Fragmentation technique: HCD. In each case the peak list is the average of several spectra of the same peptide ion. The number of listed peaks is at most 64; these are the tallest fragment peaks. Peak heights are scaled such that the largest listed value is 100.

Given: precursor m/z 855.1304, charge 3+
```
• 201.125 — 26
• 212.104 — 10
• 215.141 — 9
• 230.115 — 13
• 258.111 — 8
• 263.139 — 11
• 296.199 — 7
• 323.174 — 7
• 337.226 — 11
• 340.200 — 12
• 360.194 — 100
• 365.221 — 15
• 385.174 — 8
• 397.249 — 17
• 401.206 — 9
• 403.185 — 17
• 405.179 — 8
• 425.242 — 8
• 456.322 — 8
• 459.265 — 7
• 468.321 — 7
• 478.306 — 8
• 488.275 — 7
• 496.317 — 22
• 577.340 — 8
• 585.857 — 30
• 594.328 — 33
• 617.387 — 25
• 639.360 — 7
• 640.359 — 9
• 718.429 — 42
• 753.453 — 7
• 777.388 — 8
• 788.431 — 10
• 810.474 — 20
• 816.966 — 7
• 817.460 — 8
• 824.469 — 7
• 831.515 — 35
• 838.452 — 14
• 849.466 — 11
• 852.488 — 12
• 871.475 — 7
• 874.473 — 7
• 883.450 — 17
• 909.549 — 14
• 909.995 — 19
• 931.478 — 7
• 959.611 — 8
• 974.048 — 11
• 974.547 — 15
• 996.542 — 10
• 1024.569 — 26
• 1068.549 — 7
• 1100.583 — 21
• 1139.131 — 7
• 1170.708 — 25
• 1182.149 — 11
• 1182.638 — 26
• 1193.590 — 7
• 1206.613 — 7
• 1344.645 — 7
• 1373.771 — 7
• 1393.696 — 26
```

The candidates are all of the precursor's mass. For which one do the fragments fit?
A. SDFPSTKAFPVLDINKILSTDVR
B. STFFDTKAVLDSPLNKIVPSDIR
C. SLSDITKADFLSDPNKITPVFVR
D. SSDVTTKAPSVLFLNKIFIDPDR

C
b and y ions matched in the spectrum: 0 for A, 0 for B, 16 for C and 1 for D.

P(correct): 99%
Fragment ions:
718.43  y6
831.52  y7
585.86  y10++
1182.64  y21++ M+1
1393.70  b13
1024.57  y18++
201.13  b2
617.39  y5
1170.71  y10
910.00  y16++
403.19  b4
974.55  y17++ M+1
340.20  internal-PNK
849.47  parent-NH3+++
974.05  y17++
1182.15  y21++
788.43  y21+++
577.34  y10-NH3++
817.46  y14++ M+1
385.17  b4-H2O
959.61  y8
874.47  y15++
931.48  b9
816.97  y14++